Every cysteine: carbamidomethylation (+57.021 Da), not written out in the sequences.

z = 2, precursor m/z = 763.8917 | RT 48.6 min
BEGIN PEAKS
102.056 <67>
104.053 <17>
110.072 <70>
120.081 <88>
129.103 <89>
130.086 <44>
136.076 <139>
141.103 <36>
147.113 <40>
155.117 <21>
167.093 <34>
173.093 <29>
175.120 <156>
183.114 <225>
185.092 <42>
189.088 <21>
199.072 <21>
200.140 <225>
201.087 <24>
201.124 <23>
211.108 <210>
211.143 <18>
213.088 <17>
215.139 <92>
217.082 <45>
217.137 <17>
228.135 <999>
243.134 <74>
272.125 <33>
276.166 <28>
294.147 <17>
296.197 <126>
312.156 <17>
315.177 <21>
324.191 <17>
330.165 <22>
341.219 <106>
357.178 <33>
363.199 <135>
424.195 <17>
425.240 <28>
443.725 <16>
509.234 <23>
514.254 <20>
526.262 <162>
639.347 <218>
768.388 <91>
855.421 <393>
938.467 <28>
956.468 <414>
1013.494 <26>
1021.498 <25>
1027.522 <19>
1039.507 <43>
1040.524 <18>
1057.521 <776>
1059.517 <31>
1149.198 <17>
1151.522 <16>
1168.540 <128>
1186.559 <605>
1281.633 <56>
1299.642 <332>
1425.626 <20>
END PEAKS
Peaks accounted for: E immonium = 102.056, Y immonium = 136.076, y1 = 175.120, internal TS = 189.088, internal SE-H2O = 199.072, a2 = 200.140, b2-NH3 = 211.108, internal LE-CO = 215.139, internal SE = 217.082, b2 = 228.135, internal LE = 243.134, y2 = 276.166, internal SEL-H2O = 312.156, b3-NH3 = 324.191, internal SEL = 330.165, b3 = 341.219, internal NLE = 357.178, y3 = 363.199, y4-NH3 = 509.234, y4 = 526.262, y5 = 639.347, y6 = 768.388, y7 = 855.421, y8-H2O = 938.467, y8 = 956.468, y9-H2O = 1039.507, y9 = 1057.521, y10-H2O = 1168.540, y10 = 1186.559, y11-H2O = 1281.633, y11 = 1299.642
Call: LNLETTSELYSTR, 99%
Molecular formula: C65H107N17O25
Theoretical neutral mass: 1525.7624 Da
Mass error: +4.2 ppm
From protein: Transcription termination factor Rho (rho, A0AA87NL78)
Residues whose order the peaks leave open: L1-N2

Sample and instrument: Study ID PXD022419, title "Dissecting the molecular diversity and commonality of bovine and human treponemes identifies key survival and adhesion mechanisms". Sample details: material: cell pellet. Peptides were produced with trypsin as the protease. Instrument = Q Exactive.